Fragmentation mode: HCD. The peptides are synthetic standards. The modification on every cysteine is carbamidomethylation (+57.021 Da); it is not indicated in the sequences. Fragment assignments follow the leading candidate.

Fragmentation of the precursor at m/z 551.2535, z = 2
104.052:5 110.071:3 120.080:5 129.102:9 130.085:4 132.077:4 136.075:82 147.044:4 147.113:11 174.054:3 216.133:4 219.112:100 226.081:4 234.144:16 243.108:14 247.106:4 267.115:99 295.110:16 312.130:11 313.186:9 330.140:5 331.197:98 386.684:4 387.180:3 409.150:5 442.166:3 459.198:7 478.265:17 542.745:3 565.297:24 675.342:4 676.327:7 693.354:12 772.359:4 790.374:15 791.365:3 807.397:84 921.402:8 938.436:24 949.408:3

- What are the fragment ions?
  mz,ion
147.113,y1
234.144,y2
331.197,y3
478.265,y4
565.297,y5
693.354,y6
807.397,y7
938.436,y8
295.110,b2
409.150,b3
129.102,y1-H2O
130.085,y1-NH3
216.133,y2-H2O
313.186,y3-H2O
675.342,y6-H2O
676.327,y6-NH3
790.374,y7-NH3
921.402,y8-NH3
267.115,a2
542.745,parent-NH3^2+
243.108,int NQ
312.130,int NQS-H2O
330.140,int NQS
104.052,Imm-M
120.080,Imm-F
136.075,Imm-Y

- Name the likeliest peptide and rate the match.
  {"YMNQSFPSK": "confident, 99%"}